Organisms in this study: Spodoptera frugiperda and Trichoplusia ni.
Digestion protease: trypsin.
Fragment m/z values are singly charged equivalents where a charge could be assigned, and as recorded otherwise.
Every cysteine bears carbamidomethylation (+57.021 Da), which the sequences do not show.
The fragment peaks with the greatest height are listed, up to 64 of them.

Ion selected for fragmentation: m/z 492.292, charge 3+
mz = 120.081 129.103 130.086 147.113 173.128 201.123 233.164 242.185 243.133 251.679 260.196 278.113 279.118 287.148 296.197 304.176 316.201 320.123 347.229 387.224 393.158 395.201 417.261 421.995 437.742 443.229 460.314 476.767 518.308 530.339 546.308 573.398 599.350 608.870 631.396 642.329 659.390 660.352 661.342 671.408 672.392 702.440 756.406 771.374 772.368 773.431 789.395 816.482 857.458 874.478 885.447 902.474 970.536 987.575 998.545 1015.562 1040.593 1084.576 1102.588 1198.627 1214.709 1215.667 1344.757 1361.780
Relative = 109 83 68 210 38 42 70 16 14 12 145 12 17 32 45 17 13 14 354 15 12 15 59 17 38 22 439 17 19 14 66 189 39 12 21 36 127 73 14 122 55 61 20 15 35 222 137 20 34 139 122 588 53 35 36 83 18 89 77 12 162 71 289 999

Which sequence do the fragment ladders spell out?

The precursor appears at m/z 492.292 with charge 3+; its neutral mass is 1473.854 Da.

From the C-terminus, the y series, with water plus one proton (19.018) as its origin:
y1 147.113: +128.095 = K
y2 260.196: +113.083 = L/I
y3 347.229: +87.033 = S
y4 460.314: +113.085 = L/I
y5 573.398: +113.084 = L/I
y6 702.440: +129.042 = E
y7 816.482: +114.042 = N
y ion 1214.709: +398.227 = a stretch that the mass alone does not identify
y ion 1361.780: +147.071 = F
Between the last y ion and the whole peptide (MH+): 113.08 = L/I

b series from the N-terminal end, starting value H+ (1.007):
b ion 417.261: +416.254 = a stretch that the mass alone does not identify
b ion 659.390: +242.129 = a gap that may be E + L/I, or K + N (this step gives no order)
b ion 773.431: +114.041 = N
b ion 902.474: +129.043 = E
b ion 1015.562: +113.088 = L/I
b ion 1215.667: +200.105 = a gap that may be L/I + S, or T + V (this step gives no order)
(MH+ - H2O) less the final b ion: 241.18 = a gap that may be K + L/I (this step gives no order)

Across the two ladders, b 417.261 to the complement of y 1214.709: 156.10 = R

Sequence with mass gaps: LFR[242.129 Da]NELLSLK. L is written for L/I.

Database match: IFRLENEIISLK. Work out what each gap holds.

242.129 = LE (calculated 242.127)
Total: 1473.856 Da calculated, 1473.854 Da from the precursor.

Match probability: 99%
Peak assignments: 147.113 y1, 260.196 y2, 347.229 y3, 460.314 y4, 573.398 y5, 702.440 y6, 816.482 y7, 1214.709 y10, 1361.780 y11, 417.261 b3, 659.390 b5, 773.431 b6, 902.474 b7, 1015.562 b8, 1215.667 b10, 129.103 y1-18, 130.086 y1-17, 242.185 y2-18, 1040.593 y9-18, 599.350 y10-17^2, 1344.757 y11-17, 672.392 y11-18^2, 756.406 b6-17, 885.447 b7-17, 443.229 b7-17^2, 233.164 a2, 631.396 a5, 874.478 a7, 173.128 int. IS-28, 201.123 int. IS, 243.133 int. LE, 304.176 int. FR, 546.308 int. FRLE, 120.081 imm(F)